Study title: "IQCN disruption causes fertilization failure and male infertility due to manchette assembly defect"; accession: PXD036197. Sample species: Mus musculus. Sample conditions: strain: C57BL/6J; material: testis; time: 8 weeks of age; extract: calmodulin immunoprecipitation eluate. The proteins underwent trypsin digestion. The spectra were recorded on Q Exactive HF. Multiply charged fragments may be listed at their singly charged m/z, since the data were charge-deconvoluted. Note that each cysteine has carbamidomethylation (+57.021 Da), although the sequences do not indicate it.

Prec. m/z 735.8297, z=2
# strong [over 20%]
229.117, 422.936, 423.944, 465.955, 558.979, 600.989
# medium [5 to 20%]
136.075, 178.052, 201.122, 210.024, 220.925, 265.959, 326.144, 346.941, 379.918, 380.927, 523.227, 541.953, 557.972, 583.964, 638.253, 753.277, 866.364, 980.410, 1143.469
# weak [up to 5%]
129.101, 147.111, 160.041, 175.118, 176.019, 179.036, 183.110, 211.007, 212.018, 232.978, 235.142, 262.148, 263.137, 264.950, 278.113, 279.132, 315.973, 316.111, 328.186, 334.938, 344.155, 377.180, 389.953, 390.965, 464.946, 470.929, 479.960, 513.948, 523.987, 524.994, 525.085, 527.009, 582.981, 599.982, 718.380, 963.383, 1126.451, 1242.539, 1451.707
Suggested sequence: VEVYNIDDTCSR
Match probability: 99%
Mods: only the fixed ones
Theoretical neutral mass: 1469.6457 Da
Precursor error: -0.6 ppm
Share of listed intensity explained: 21%
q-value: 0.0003
Taxon: Mus musculus
Labelled peaks:
| m/z | ion |
|---|---|
| 175.118 | y1 |
| 262.148 | y2 |
| 523.227 | y4 |
| 638.253 | y5 |
| 753.277 | y6 |
| 866.364 | y7 |
| 980.410 | y8 |
| 1143.469 | y9 |
| 1242.539 | y10 |
| 229.117 | b2 |
| 328.186 | b3 |
| 718.380 | b6 |
| 963.383 | y8-NH3 |
| 1126.451 | y9-NH3 |
| 201.122 | a2 |
| 377.180 | internal VYN |
| 136.075 | Y immonium |